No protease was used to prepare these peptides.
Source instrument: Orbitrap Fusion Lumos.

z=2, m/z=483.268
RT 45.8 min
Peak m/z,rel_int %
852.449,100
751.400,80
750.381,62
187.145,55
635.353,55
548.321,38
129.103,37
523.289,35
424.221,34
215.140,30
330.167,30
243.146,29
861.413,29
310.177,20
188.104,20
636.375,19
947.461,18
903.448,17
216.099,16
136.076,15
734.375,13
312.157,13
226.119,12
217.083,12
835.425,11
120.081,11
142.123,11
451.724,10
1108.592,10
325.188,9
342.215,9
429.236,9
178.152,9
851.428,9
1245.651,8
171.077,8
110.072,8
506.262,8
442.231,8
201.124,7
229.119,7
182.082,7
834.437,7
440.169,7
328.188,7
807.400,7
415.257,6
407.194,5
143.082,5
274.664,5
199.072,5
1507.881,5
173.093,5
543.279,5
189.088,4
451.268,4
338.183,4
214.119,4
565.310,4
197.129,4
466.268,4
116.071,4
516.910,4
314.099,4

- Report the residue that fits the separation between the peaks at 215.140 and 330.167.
  Gap 115.027: aspartate (D), residue mass 115.027.

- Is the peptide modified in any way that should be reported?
  No modifications to list.

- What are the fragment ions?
  182.082 y1 +Y, 310.177 y2 +K, 424.221 y3 +N, 523.289 y4 +V, 636.375 y5 +I, 751.400 y6 +D, 852.449 y7 +T, 215.140 b2 +IT, 330.167 b3 +D, 407.194 y3-NH3, 506.262 y4-NH3, 734.375 y6-NH3, 834.437 y7-H2O, 835.425 y7-NH3, 197.129 b2-H2O, 312.157 b3-H2O, 187.145 a2, 189.088 int(TD-CO), 199.072 int(TD-H2O), 201.124 int(DI-CO), 214.119 int(VN), 217.083 int(TD), 229.119 int(DI), 243.146 int(NK), 328.188 int(DIV), 342.215 int(VNK), 429.236 int(TDIV), 442.231 int(DIVN), 136.076 imm Y

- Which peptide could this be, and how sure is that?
  ITDIVNKY
Confidence: secure, 99%
Probable second peptide in the scan: NTDSPLRY/2 at m/z 483.24, with 216.099 b2, 338.183 y2, 451.268 y3, 548.321 y4, 635.353 y5, 750.381 y6, 851.428 y7